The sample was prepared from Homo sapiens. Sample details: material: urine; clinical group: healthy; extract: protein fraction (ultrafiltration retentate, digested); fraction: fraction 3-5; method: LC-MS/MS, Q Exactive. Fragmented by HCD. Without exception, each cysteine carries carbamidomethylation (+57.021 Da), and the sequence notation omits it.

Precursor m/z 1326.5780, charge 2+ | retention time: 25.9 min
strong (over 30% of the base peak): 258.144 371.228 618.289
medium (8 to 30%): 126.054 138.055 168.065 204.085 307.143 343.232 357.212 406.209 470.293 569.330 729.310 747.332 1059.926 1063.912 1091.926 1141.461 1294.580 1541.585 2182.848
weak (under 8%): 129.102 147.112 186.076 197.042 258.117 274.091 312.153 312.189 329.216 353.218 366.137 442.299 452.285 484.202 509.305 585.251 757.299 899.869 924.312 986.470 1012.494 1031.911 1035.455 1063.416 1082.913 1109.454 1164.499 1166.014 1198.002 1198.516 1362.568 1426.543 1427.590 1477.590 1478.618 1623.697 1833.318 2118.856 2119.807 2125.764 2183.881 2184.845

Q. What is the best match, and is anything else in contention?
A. SGIIVGPDDSAVDM(ox)DECKEPDVCK (confidence 99%)

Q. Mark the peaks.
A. 147.112 = y1, 307.143 = y2, 406.209 = y3, 618.289 = y5, 747.332 = y6, 1035.455 = y8, 1164.499 = y9, 1541.585 = y12, 899.869 = y15 2+, 1063.416 = y18 2+, 2182.848 = y19, 1091.926 = y19 2+, 1141.461 = y20 2+, 1198.002 = y21 2+, 258.144 = b3, 371.228 = b4, 470.293 = b5, 1012.494 = b11, 129.102 = y1-H2O, 1362.568 = y11-CH4SO, 1477.590 = y12-CH4SO, 2118.856 = y19-CH4SO, 1059.926 = y19-CH4SO 2+, 1082.913 = y19-H2O 2+, 353.218 = b4-H2O, 452.285 = b5-H2O, 509.305 = b6-H2O, 343.232 = a4, 442.299 = a5, 1294.580 = prec-CH4SO 2+, 312.153 = int PDV, 585.251 = int PDDSAV, 1063.912 = y18 2+ isotope

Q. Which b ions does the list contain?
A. b3, b4, b5 and b11.

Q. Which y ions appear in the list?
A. y1, y2, y3, y5, y6, y8, y9, y12, y15, y18, y19, y20 and y21.

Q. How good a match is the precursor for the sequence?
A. The calculated m/z comes out at 1326.5773, for an error of +0.5 ppm.